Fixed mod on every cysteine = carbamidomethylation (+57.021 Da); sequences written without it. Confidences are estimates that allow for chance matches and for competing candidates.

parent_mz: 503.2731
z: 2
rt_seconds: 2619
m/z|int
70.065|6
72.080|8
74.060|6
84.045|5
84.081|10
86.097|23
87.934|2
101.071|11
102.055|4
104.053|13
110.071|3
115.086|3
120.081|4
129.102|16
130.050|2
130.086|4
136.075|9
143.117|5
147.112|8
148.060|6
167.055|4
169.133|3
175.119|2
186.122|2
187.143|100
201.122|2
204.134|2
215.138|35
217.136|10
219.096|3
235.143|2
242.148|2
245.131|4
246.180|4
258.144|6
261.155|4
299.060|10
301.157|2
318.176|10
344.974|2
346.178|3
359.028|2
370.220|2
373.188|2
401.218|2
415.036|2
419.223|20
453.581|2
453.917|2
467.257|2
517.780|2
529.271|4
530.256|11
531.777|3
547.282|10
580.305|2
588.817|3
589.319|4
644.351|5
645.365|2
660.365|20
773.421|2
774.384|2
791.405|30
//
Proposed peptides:
* TLMLQTGGGK [very strong]
Mods: none
Calculated monoisotopic mass: 1004.5325 Da
Matched intensity: 75%
Bond coverage: 8 of 9
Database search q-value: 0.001
Neutral mass: 1004.532 Da
Order not fixed by the main ion series: T1-L2
Annotation:
74.060,a1
84.045,imm Q-17
84.081,imm K-17
86.097,imm L/I
101.071,imm Q
104.053,imm M
129.102,y1-18
130.086,y1-17
147.112,y1
186.122,y2-18
187.143,a2
204.134,y2
215.138,b2
217.136,internal LM-28
242.148,internal LQ
245.131,internal LM
261.155,y3
318.176,y4
346.178,b3
373.188,internal MLQ
419.223,y5
529.271,y6-18
530.256,y6-17
547.282,y6
660.365,y7
774.384,y8-17
791.405,y8

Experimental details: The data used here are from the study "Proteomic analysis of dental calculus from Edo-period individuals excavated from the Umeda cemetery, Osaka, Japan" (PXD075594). Experimental condition: organism: Homo sapiens; material: dental calculus (archaeological). Digestion of the proteins employed trypsin. Which instrument and fragmentation? Q Exactive Plus and HCD.